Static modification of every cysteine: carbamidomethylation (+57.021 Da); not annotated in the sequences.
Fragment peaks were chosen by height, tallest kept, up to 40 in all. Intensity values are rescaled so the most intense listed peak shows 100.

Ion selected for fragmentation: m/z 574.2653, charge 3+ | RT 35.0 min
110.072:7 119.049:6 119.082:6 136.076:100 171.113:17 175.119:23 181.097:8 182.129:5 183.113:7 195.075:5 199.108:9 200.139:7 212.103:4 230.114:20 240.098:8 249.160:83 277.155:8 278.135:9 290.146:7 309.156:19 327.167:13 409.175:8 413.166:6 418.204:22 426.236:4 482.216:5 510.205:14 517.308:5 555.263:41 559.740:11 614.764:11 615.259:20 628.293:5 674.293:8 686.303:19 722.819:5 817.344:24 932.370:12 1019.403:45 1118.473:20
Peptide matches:
1) YLPTQVSDMMHQDR (0.99)
Mods: none; Precursor mass error: +1.9 ppm; Cleavages seen: 11 of 13; Protein's organism: Homo sapiens; Measured neutral mass: 1719.774 Da; Residues the ladder does not order: Y1-L2, T4-Q5
Peak labels: 110.072 is H immonium, 136.076 is Y immonium, 171.113 is int. PT-CO, 175.119 is y1, 181.097 is int. PT-H2O, 199.108 is int. PT, 212.103 is int. TQ-H2O, 230.114 is int. TQ, 249.160 is a2, 277.155 is b2, 278.135 is y4++, 290.146 is y2, 309.156 is int. PTQ-H2O, 327.167 is int. PTQ, 409.175 is y6++, 418.204 is y3, 426.236 is int. PTQV, 482.216 is y12+++, 510.205 is y8++, 555.263 is y4, 559.740 is y9++, 614.764 is y10-H2O++, 615.259 is y10-NH3++, 628.293 is int. PTQVSD, 674.293 is y11++, 686.303 is y5, 722.819 is y12++, 817.344 is y6, 932.370 is y7, 1019.403 is y8, 1118.473 is y9

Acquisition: organism=Homo sapiens. Note that fragmentation was by HCD.